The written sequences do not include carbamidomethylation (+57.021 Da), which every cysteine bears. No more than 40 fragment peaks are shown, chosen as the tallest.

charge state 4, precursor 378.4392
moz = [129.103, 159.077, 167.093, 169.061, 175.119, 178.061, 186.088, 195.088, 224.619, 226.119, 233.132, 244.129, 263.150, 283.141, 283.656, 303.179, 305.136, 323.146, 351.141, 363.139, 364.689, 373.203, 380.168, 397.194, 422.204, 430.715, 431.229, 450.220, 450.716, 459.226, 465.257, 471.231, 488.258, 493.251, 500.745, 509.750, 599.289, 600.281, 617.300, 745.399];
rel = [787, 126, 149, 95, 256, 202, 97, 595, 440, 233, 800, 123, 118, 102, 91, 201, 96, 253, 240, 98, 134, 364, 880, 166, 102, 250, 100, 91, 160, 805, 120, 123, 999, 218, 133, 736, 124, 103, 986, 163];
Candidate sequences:
* GHQGITGDKEGQQR: 99%
Modifications: none; Bonds covered: 11 of 13; Source protein: Nonsense-mediated mRNA decay factor SMG7 (Smg7, Q5RJH6); Location: 438-451; Taxon: Mus musculus; Measured neutral mass: 1509.728 Da
Matched peaks:
488.258: y4
617.300: y5
380.168: b4
459.226: y8 2+
509.750: y9 2+
195.088: b2
373.203: y6 2+
175.119: y1
323.146: b3
430.715: y7 2+
493.251: b5
303.179: y2
745.399: y6
450.716: y8-NH3 2+
167.093: a2
364.689: y6-NH3 2+
500.745: y9-H2O 2+
159.077: internal TG
599.289: y5-H2O
471.231: y4-NH3
244.129: internal DK
465.257: a5
422.204: y7-NH3 2+
363.139: b4-NH3
186.088: internal QG
305.136: b3-H2O
450.220: y8-H2O 2+

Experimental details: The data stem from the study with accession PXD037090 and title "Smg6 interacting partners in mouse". Taxon: Mus musculus. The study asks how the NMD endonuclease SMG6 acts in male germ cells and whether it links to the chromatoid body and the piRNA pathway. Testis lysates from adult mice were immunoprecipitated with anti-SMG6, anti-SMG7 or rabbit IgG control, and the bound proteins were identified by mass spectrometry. The sample: material: testis lysate; treatment: immunoprecipitation with anti-SMG7. The proteins were cleaved with trypsin. Instrument = LTQ Orbitrap Elite; fragmentation = HCD.